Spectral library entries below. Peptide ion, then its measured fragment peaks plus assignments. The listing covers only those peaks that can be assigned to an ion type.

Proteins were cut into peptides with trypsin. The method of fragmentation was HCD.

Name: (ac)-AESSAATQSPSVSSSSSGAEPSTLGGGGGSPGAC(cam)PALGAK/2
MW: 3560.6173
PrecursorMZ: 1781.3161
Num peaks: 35
243.0971 11 b2
275.1713 29 y3
312.1191 9 b3-H2O
330.1297 10 b3
386.1492 12 internal PGAC(cam)
388.2549 20 y4
399.1508 27 b4-H2O
470.1878 54 b5-H2O
488.1985 24 b5
556.3450 73 y6
559.2351 33 b6
642.2719 16 b7-H2O
660.2834 26 b7
716.3755 31 y7
770.3298 10 b8-H2O
788.3406 12 b8
857.3589 9 b9-H2O
875.3728 65 b9
941.4864 96 y10
1028.5228 9 y11
1140.5175 17 b12-H2O
1158.5228 12 b12
1199.5809 9 y14
1256.6056 12 y15
1313.6257 49 y16
1344.1331 11 y31^2
1387.6504 8 y32^2
1426.7161 9 y17
1502.2021 11 y34^2
1527.7582 9 y18
1711.8420 100 y20
1772.3248 13 precursor-H2O^2
1840.8846 19 y21
1850.7847 11 b20
1968.9418 9 y23
Estimated probability: 99%

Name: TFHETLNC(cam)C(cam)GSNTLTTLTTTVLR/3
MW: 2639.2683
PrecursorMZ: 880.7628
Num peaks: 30
175.1187 19 y1
187.1434 6 internal TL-CO
215.1385 9 internal TL
216.0982 6 internal NT
386.1812 14 b3
488.3185 7 y4
515.2234 15 b4
589.3643 20 y5
598.2610 7 b5-H2O
616.2730 13 b5
690.4136 64 y6
729.3571 10 b6
752.8018 13 b13-H2O^2
753.2979 19 b13-NH3^2
761.8069 21 b13^2
803.4971 31 y7
809.3444 6 b14-H2O^2
809.8429 9 b14-NH3^2
818.3487 18 b14^2
843.4001 11 b7
859.8595 6 b15-H2O^2
860.3660 9 b15-NH3^2
874.7542 25 precursor-H2O^3
875.0915 46 precursor-NH3^3
904.5417 39 y8
1003.4297 8 b8
1005.5922 100 y9
1118.6761 31 y10
1219.7292 14 y11
1307.4999 6 b11
Estimated probability: 99%